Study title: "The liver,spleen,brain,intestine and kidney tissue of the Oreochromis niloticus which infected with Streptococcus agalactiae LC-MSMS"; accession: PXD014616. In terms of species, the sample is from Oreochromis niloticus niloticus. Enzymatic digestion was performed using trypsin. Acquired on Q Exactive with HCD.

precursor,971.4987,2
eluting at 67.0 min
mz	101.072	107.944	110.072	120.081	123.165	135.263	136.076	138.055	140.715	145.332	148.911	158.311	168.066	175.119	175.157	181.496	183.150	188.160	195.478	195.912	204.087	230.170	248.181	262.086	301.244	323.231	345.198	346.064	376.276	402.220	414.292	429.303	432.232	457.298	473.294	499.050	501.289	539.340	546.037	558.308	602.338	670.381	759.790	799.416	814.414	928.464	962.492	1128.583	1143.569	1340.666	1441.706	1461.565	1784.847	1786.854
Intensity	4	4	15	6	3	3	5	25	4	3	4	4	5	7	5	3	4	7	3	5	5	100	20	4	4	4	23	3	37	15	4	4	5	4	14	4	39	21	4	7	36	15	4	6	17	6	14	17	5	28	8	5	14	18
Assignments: 136.076 Y immonium; 230.170 cleaved tag; 345.198 b1; 376.276 y1; 402.220 b2; 473.294 a3; 501.289 b3; 539.340 y2; 602.338 b4; 670.381 y3; 799.416 y4; 814.414 b6; 928.464 y5; 962.492 prec-H2O++; 1128.583 y7; 1143.569 b9; 1340.666 y9; 1441.706 y10
Proposed sequence: (tmt)-N(deam)GVTPDSIEEMYK(tmt)
Estimated probability: 99%
Competing matches: none close
Modified residues: a TMT 6/10/11-plex tag on the N-terminus, deamidation on N1 and a TMT 6/10/11-plex tag on K13; Elemental formula: C79[13C]8H138N16[15N]2O29S; Theoretical neutral mass: 1940.9807 Da; Error: +1.1 ppm; Share of listed intensity explained: 64%; Backbone bonds with an ion: 10 of 12; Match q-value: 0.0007; Protein match: Large ribosomal subunit protein uL18 (RPL5, A0A669B7B8); Position in protein: 248-260; Species: Oreochromis niloticus; Observed mass: 1940.983 Da